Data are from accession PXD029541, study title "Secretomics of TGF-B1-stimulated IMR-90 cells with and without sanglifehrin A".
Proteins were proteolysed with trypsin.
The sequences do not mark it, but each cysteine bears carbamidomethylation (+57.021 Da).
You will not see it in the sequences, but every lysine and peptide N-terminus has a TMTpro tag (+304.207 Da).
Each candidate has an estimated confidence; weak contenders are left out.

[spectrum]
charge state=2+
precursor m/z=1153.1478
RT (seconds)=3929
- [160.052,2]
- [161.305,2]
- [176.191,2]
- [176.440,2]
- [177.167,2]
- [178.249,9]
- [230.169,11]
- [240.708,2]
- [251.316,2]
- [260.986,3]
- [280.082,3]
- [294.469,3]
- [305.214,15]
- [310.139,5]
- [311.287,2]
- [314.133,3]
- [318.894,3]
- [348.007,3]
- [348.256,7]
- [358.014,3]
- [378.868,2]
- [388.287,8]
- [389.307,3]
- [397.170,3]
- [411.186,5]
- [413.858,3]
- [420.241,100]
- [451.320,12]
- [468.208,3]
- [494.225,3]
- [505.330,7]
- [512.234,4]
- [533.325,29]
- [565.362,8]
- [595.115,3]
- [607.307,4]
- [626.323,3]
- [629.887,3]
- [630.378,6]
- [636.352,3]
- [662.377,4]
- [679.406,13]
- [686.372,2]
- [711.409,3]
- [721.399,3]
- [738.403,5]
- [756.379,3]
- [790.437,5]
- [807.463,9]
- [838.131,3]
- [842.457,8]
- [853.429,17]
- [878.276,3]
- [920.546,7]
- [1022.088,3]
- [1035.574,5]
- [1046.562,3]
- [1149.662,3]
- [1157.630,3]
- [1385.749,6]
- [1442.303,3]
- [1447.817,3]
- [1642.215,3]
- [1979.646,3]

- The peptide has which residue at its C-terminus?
  K, lysine.

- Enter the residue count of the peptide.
  It contains 15 residues.

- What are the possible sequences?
  DLPPDTTLLDLQNNK [confident, 99%]

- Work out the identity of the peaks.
  451.320 is y_1 | 565.362 is y_2 | 679.406 is y_3 | 807.463 is y_4 | 920.546 is y_5 | 1035.574 is y_6 | 420.241 is b_1 | 533.325 is b_2 | 630.378 is b_3 | 842.457 is b_5 | 1157.630 is b_8 | 1385.749 is b_10 | 662.377 is y_3-NH3 | 790.437 is y_4-NH3 | 505.330 is a_2 | 310.139 is int. PPD | 314.133 is int. PDT | 411.186 is int. PPDT | 512.234 is int. PPDTT | 305.214 is whole tag

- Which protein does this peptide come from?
  Decorin (DCN, P07585), residues 78 to 92.

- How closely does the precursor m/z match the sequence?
  A theoretical m/z of 1153.1484 puts the error at -0.5 ppm.

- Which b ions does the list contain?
  b1, b2, b3, b5, b8 and b10.